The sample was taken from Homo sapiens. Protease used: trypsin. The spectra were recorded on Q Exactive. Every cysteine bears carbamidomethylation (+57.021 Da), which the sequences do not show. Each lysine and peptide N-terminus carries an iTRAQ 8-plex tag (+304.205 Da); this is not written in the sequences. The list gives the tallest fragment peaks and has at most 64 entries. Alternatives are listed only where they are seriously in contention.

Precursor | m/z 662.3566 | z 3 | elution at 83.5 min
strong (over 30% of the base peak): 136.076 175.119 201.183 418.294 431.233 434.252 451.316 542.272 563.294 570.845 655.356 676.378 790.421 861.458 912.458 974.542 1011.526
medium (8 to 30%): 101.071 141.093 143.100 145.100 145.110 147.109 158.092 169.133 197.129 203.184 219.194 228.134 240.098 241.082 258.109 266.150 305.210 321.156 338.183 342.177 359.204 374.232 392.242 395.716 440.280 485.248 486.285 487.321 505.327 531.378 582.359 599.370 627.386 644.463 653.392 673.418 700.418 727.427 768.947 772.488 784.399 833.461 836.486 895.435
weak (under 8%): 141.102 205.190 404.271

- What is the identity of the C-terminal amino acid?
  R = arginine.

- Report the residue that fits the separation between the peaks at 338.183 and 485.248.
  The difference is 147.065, which corresponds to phenylalanine (F), residue mass 147.068.

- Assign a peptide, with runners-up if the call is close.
  1. EEINALVQELGFYR, 0.99

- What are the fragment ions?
  136.076: immonium Y, 861.458: b5, 563.294: b2, 790.421: b4, 542.272: y4, 912.458: y7, 655.356: y5, 676.378: b3, 175.119: y1, 434.252: b1, 974.542: b6, 1011.526: y8, 784.399: y6, 228.134: int. IN, 321.156: y2-NH3, 305.210: intact tag, 895.435: y7-NH3, 258.109: int. QE, 338.183: y2, 158.092: y1-NH3, 833.461: a5, 101.071: immonium Q, 240.098: int. QE-H2O, 485.248: y3

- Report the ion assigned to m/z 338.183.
  The ion observed at m/z 338.183 is y2. It represents the last 2 residues (YR), charge 1+.

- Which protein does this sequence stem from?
  Selenoprotein M (SELENOM, Q8WWX9), residues 103 to 116.

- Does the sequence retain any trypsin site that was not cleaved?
  Missed sites: 0.